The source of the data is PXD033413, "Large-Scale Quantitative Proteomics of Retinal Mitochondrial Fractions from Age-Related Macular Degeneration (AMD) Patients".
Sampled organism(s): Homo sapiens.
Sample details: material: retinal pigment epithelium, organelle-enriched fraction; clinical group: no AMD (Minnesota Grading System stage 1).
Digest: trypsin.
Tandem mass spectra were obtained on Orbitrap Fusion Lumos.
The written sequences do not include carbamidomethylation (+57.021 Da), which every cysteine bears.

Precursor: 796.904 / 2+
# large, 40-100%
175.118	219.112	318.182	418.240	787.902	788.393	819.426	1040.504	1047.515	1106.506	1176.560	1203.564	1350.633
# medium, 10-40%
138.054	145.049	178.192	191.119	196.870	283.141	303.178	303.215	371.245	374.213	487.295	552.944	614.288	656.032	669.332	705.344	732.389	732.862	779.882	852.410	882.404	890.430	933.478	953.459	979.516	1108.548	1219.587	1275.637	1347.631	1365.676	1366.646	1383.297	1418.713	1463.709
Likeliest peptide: FAVVENNSSAVTAQR (prob. 99%)
Modified residues: none
Molecular formula: C67H109N21O24
Monoisotopic mass: 1591.7954 Da
Matched intensity: 42%
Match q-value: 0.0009
Precursor neutral mass: 1591.793 Da
Order not fixed by the main ion series: F1-A2, S9-T12
Ions assigned: 175.118 [y(1)]; 191.119 [a(2)]; 219.112 [b(2)]; 303.178 [y(2)]; 318.182 [b(3)]; 374.213 [y(3)]; 732.389 [y(7)]; 787.902 [precursor-H2O²⁺]; 788.393 [precursor-NH3²⁺]; 819.426 [y(8)]; 933.478 [y(9)]; 1047.515 [y(10)]; 1176.560 [y(11)]; 1219.587 [b(12)]; 1275.637 [y(12)]; 1418.713 [b(14)]
Probably mixed in: KLFYSTFATDDRK (2+, m/z 796.41): 303.215 [y(2)]; 418.240 [y(3)]; 1040.504 [y(9)]; 1203.564 [y(10)]; 1350.633 [y(11)]; 1463.709 [y(12)]